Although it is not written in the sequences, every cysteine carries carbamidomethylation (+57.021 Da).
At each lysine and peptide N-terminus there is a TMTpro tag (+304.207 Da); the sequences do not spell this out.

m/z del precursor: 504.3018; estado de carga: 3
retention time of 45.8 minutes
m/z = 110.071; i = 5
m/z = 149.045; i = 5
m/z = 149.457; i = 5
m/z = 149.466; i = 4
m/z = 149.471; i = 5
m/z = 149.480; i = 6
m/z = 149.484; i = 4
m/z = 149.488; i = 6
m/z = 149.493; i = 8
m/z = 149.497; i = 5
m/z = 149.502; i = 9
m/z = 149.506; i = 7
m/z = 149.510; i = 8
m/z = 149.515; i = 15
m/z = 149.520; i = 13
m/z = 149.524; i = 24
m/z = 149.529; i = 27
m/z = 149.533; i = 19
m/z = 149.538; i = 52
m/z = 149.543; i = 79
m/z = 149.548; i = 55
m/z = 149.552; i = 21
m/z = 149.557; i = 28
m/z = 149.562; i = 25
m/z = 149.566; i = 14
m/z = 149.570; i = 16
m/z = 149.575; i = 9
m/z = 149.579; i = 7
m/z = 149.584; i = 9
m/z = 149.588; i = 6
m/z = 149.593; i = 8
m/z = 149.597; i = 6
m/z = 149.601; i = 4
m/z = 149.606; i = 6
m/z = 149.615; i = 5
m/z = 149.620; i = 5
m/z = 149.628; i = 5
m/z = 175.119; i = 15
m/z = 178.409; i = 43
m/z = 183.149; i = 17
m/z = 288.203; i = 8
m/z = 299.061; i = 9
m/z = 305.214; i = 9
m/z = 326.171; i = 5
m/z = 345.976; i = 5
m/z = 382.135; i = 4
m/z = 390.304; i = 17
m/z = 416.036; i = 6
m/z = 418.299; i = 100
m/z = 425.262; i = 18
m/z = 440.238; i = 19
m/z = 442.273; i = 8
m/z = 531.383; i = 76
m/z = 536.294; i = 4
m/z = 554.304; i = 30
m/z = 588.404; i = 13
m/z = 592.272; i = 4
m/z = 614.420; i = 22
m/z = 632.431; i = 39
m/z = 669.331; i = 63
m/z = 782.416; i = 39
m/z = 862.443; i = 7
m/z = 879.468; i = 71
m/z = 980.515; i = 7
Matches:
#1 IITPLDEHLR, 0.99
Modifications: only the fixed ones
Calculated monoisotopic mass: 1509.8840 Da
Explained intensity: 47%
Bonds covered: 9 of 9
From protein: SH3 domain-containing protein 19 (SH3D19, Q5HYK7)
Taxon: Homo sapiens
Neutral mass: 1509.884 Da
Residues the ladder does not order: none
Peak labels:
m/z = 110.071; i = 5; assignment = imm. H
m/z = 149.045; i = 5; assignment = ?
m/z = 149.457; i = 5; assignment = ?
m/z = 149.466; i = 4; assignment = ?
m/z = 149.471; i = 5; assignment = ?
m/z = 149.480; i = 6; assignment = ?
m/z = 149.484; i = 4; assignment = ?
m/z = 149.488; i = 6; assignment = ?
m/z = 149.493; i = 8; assignment = ?
m/z = 149.497; i = 5; assignment = ?
m/z = 149.502; i = 9; assignment = ?
m/z = 149.506; i = 7; assignment = ?
m/z = 149.510; i = 8; assignment = ?
m/z = 149.515; i = 15; assignment = ?
m/z = 149.520; i = 13; assignment = ?
m/z = 149.524; i = 24; assignment = ?
m/z = 149.529; i = 27; assignment = ?
m/z = 149.533; i = 19; assignment = ?
m/z = 149.538; i = 52; assignment = ?
m/z = 149.543; i = 79; assignment = ?
m/z = 149.548; i = 55; assignment = ?
m/z = 149.552; i = 21; assignment = ?
m/z = 149.557; i = 28; assignment = ?
m/z = 149.562; i = 25; assignment = ?
m/z = 149.566; i = 14; assignment = ?
m/z = 149.570; i = 16; assignment = ?
m/z = 149.575; i = 9; assignment = ?
m/z = 149.579; i = 7; assignment = ?
m/z = 149.584; i = 9; assignment = ?
m/z = 149.588; i = 6; assignment = ?
m/z = 149.593; i = 8; assignment = ?
m/z = 149.597; i = 6; assignment = ?
m/z = 149.601; i = 4; assignment = ?
m/z = 149.606; i = 6; assignment = ?
m/z = 149.615; i = 5; assignment = ?
m/z = 149.620; i = 5; assignment = ?
m/z = 149.628; i = 5; assignment = ?
m/z = 175.119; i = 15; assignment = y1+
m/z = 178.409; i = 43; assignment = ?
m/z = 183.149; i = 17; assignment = ?
m/z = 288.203; i = 8; assignment = y2+
m/z = 299.061; i = 9; assignment = ?
m/z = 305.214; i = 9; assignment = intact tag
m/z = 326.171; i = 5; assignment = int. PLD
m/z = 345.976; i = 5; assignment = ?
m/z = 382.135; i = 4; assignment = int. DEH
m/z = 390.304; i = 17; assignment = a1+
m/z = 416.036; i = 6; assignment = ?
m/z = 418.299; i = 100; assignment = b1+
m/z = 425.262; i = 18; assignment = y3+
m/z = 440.238; i = 19; assignment = y7++
m/z = 442.273; i = 8; assignment = ?
m/z = 531.383; i = 76; assignment = b2+
m/z = 536.294; i = 4; assignment = y4-H2O+
m/z = 554.304; i = 30; assignment = y4+
m/z = 588.404; i = 13; assignment = ?
m/z = 592.272; i = 4; assignment = int. PLDEH
m/z = 614.420; i = 22; assignment = b3-H2O+
m/z = 632.431; i = 39; assignment = b3+
m/z = 669.331; i = 63; assignment = y5+
m/z = 782.416; i = 39; assignment = y6+
m/z = 862.443; i = 7; assignment = y7-NH3+
m/z = 879.468; i = 71; assignment = y7+
m/z = 980.515; i = 7; assignment = y8+

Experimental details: The biological material was derived from Homo sapiens. Conditions of this sample: strain: HCT116; material: cell lysate; extract: soluble fraction after 48-58 °C heat gradient; multiplexed treatments: water control, O-acetyl-ADP-ribose, ADP-ribose, nicotinamide, NAD, AMP (1 mM each). Proteins were subjected to digestion with trypsin. Instrument used: Orbitrap Fusion Lumos. Fragmentation used: HCD.